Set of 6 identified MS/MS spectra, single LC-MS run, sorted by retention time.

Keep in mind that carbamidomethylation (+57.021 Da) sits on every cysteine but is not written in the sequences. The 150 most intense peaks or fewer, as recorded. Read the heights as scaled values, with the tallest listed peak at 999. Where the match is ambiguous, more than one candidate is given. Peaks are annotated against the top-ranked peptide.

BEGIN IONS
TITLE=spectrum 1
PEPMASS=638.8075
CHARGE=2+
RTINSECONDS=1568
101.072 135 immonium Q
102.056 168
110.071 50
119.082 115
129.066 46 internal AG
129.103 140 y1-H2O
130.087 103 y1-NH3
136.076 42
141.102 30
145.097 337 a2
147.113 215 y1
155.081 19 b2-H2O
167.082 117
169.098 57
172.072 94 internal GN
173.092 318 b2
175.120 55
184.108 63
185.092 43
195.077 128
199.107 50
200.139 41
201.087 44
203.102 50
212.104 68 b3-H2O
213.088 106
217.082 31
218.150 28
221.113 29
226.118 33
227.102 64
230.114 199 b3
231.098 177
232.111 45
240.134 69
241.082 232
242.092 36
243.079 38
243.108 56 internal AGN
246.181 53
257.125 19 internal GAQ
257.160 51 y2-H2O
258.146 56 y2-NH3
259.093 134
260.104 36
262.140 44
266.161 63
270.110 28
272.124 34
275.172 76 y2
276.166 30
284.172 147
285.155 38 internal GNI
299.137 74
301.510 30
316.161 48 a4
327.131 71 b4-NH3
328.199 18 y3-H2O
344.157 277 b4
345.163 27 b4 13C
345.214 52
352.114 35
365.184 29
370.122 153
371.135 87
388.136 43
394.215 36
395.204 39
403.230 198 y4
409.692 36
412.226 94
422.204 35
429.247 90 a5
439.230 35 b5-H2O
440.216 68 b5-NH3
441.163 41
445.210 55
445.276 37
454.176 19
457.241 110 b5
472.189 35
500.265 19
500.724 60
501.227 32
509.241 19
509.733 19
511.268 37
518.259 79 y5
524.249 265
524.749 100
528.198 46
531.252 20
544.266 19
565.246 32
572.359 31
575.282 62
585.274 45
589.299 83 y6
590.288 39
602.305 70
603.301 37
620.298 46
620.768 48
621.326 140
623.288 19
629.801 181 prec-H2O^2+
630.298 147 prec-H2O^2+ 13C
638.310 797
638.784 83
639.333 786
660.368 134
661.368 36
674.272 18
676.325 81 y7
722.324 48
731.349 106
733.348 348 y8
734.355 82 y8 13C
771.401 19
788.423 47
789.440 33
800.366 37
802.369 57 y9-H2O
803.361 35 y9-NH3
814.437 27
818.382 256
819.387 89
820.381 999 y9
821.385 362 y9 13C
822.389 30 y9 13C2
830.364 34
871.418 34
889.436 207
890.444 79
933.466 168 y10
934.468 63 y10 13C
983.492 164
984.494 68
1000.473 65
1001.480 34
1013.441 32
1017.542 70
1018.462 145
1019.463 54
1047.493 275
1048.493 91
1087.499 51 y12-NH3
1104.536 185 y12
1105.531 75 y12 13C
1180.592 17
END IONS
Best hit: TAGNISGSADGAQK (99%)
Calculated mass: 1275.6055 Da
Mass error: -4.0 ppm
Share of listed intensity explained: 41%
Source protein: non-specific serine/threonine protein kinase (TRIO, A0A8V0X8M1)

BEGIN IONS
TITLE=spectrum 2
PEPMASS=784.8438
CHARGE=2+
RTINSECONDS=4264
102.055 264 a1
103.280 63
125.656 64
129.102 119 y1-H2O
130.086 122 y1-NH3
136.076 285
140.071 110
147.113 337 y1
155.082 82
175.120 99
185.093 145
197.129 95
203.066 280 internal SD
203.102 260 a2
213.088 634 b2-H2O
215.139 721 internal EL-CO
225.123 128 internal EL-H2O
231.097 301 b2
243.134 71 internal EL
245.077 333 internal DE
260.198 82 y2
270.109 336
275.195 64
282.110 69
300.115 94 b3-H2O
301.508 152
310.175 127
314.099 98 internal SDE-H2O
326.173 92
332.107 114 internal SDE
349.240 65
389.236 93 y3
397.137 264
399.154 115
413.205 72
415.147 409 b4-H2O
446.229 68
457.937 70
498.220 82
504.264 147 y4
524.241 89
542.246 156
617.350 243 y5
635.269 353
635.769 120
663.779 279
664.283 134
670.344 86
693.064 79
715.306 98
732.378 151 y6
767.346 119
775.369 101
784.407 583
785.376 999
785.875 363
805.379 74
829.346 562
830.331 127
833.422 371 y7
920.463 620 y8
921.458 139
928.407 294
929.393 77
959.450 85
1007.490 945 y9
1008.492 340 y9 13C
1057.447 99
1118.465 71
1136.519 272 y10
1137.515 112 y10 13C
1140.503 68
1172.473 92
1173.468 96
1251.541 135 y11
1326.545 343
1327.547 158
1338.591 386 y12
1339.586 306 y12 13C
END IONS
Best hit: ETSDESSTDLDELK (99%)
Calculated mass: 1567.6737 Da
Mass error: -0.4 ppm
Share of listed intensity explained: 50%
Source protein: Spire type actin nucleation factor 1 (SPIRE1, A0A8V0X1G9)

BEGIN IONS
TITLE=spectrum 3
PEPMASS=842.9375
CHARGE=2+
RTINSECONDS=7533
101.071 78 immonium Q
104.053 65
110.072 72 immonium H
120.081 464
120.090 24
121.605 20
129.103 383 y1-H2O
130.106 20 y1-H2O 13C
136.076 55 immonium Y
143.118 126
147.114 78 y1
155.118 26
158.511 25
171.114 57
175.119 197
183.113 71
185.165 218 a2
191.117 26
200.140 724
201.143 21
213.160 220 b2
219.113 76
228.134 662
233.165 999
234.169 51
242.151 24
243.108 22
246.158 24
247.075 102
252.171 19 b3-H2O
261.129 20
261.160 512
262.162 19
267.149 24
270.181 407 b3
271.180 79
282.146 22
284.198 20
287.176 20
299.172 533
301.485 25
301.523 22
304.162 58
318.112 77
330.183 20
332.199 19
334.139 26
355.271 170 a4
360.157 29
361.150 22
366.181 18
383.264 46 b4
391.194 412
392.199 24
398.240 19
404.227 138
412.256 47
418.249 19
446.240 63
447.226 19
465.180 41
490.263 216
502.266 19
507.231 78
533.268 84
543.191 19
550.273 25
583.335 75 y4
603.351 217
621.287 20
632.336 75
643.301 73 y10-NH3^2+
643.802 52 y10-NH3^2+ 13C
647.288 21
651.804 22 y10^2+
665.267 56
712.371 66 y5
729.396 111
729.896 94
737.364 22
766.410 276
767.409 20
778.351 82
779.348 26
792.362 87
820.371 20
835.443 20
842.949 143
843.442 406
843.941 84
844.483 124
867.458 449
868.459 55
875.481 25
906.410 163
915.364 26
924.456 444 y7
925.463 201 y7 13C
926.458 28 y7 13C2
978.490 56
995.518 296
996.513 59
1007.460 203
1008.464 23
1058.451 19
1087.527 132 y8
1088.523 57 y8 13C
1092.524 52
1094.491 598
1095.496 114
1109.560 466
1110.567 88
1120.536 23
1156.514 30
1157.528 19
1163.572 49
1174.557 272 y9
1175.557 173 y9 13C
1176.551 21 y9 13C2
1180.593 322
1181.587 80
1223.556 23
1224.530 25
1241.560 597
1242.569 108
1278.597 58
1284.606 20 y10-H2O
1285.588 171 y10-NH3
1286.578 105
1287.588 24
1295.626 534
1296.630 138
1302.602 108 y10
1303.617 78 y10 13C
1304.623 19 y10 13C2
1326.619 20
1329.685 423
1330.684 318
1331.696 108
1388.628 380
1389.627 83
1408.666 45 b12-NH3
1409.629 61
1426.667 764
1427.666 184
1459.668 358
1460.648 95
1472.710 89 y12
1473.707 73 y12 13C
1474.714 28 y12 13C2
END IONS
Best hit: VLGIQSYPDEHWIK (99%)
Calculated mass: 1683.8621 Da
Mass error: -1.0 ppm
Share of listed intensity explained: 20%
Likely interfering peptide: NIAFFSTNCVEGTAR, 2+, precursor 843.90. Ions: y1 175.119, b2 228.134, y2 246.158, b3 299.172, y4 404.227, b4 446.240, y5 533.268, y6 632.336, y7 792.362, y8 906.410, y9 1007.460, y10 1094.491, y11 1241.560, y12 1388.628, y13 1459.668

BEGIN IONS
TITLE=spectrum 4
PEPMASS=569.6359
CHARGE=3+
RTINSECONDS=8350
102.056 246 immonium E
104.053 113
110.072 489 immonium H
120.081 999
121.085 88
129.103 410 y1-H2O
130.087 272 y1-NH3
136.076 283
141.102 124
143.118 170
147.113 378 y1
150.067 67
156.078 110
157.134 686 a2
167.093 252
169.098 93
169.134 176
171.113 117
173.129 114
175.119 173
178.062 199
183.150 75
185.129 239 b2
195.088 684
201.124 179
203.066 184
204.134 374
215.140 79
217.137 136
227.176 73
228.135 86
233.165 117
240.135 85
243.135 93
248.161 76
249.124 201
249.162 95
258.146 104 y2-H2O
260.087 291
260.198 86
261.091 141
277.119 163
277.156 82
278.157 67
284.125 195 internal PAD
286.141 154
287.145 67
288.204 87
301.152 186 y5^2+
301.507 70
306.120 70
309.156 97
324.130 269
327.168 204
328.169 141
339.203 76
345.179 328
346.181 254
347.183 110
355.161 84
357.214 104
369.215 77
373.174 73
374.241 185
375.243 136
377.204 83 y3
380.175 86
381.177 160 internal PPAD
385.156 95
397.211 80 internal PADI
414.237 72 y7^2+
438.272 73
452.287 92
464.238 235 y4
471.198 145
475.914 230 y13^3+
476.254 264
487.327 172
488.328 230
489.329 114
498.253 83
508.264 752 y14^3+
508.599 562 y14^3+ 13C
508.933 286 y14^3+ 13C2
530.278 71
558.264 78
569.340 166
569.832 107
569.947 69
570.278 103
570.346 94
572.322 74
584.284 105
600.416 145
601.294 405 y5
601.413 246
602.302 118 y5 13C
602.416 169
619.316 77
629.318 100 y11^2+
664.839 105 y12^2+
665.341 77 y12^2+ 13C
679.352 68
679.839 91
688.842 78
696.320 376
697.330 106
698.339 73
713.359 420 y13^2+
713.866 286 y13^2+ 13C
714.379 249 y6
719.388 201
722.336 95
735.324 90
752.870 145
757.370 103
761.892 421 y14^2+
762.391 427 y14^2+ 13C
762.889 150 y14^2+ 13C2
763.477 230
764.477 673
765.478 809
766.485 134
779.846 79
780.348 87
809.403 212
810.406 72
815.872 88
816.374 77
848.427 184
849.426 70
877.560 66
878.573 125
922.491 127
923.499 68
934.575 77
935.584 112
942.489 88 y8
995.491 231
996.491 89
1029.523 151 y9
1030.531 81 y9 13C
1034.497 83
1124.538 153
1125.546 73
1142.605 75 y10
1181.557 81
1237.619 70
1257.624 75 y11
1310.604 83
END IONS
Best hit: ALPPADISDIIHSTEK (99%)
Calculated mass: 1705.8887 Da
Mass error: -1.6 ppm
Share of listed intensity explained: 34%
Likely interfering peptide: SDGIYIINLK, 2+, precursor 568.32. Ions: b2 203.066, b3 260.087, y2 260.198, b4 373.174, y3 374.241, y4 487.327, y6 763.477

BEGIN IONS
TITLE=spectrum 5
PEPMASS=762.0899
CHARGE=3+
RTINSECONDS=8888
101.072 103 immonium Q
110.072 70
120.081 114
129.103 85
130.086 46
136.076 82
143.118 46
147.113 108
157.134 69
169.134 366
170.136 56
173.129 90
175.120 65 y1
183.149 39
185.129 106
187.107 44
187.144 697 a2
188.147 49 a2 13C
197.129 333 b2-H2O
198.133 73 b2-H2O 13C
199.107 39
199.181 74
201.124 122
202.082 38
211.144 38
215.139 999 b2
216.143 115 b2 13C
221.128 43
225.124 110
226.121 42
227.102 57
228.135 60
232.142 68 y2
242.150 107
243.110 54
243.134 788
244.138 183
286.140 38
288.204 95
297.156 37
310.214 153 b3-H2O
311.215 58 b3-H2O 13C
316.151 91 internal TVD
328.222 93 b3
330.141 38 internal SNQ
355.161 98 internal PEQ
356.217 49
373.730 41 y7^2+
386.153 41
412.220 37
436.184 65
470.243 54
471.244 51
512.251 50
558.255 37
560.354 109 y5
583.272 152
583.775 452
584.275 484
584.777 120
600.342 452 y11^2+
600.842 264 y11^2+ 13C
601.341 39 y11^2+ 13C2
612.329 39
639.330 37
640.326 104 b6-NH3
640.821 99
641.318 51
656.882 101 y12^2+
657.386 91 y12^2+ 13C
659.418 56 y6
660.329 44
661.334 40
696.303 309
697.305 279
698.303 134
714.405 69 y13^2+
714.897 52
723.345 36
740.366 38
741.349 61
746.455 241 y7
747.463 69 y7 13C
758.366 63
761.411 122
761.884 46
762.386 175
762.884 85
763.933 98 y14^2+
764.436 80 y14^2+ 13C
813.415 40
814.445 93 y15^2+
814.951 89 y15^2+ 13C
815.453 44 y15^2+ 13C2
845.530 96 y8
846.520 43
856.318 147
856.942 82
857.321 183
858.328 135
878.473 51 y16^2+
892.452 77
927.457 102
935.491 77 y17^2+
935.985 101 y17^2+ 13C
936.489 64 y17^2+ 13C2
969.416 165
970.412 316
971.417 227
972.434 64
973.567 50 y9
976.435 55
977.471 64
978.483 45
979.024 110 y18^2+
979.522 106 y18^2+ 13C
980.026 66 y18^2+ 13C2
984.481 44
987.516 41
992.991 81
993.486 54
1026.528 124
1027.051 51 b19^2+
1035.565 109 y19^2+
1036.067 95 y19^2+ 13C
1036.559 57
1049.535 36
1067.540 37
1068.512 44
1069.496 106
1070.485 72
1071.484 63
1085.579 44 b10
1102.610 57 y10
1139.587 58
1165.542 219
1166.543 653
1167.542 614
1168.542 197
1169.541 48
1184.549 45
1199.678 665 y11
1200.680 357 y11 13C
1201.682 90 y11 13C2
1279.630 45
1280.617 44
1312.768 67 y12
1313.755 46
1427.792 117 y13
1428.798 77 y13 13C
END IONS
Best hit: TILSNQTVDIPEQVSVSLKGR (99%)
Calculated mass: 2283.2434 Da
Mass error: +1.9 ppm
Share of listed intensity explained: 41%
Source protein: Large ribosomal subunit protein uL6 (RPL9, A0A1D5NVI1)
Likely interfering peptide: ELLPVLCPYCEK, 2+, precursor 760.88. Ions: y1 147.113, b2 243.134, b3 356.217, y3 436.184, y5 696.303, y7 969.416, y9 1165.542

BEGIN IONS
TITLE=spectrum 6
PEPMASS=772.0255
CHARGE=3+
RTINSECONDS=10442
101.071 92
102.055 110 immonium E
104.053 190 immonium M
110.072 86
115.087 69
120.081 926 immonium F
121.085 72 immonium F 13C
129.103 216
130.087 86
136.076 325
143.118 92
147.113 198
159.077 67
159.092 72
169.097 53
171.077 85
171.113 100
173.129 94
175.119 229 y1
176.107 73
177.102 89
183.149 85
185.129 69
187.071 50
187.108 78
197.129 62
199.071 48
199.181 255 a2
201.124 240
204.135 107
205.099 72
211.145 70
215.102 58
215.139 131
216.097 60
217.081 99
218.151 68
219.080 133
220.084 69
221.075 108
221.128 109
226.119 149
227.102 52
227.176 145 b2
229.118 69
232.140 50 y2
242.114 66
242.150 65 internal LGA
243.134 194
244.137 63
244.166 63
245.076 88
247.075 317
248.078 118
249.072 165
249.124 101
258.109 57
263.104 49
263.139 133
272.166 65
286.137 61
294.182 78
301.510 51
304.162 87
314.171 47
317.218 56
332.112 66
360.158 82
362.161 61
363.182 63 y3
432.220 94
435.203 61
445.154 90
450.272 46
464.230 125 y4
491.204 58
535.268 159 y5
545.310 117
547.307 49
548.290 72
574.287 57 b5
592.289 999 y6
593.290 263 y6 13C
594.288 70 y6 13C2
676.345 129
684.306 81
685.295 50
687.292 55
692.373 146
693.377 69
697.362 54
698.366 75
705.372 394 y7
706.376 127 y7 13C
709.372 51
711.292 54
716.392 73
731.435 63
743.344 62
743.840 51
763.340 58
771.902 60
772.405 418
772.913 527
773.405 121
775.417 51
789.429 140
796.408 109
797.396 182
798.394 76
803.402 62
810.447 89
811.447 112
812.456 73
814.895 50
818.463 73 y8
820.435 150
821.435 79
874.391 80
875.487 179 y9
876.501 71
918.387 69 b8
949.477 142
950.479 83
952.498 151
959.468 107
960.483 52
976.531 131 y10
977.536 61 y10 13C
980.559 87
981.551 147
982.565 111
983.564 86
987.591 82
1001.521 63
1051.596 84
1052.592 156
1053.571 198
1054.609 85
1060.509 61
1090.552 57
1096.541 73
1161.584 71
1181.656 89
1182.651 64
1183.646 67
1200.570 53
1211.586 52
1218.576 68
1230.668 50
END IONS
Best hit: LLSEMDNDFDSATGLLGATMGR (99%)
Calculated mass: 2313.0617 Da
Mass error: -3.0 ppm
Share of listed intensity explained: 28%
Source protein: BET1 homolog (BET1, A0A8V0XCP7)
Likely interfering peptide: FTLDCTHPVEDGIMDAANFEQFLQER, 4+, precursor 771.60. Ions: b2 249.124, y2 304.162, y3 432.220, y4 545.310, y5 692.373, y6 820.435, y7 949.477, y8 1096.541

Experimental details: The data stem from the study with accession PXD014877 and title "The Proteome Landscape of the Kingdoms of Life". Conditions of this sample: organism: Gallus gallus; fraction: high-pH fraction 7. Cleaved with trypsin. MS2 spectra: HCD, acquired on Q Exactive.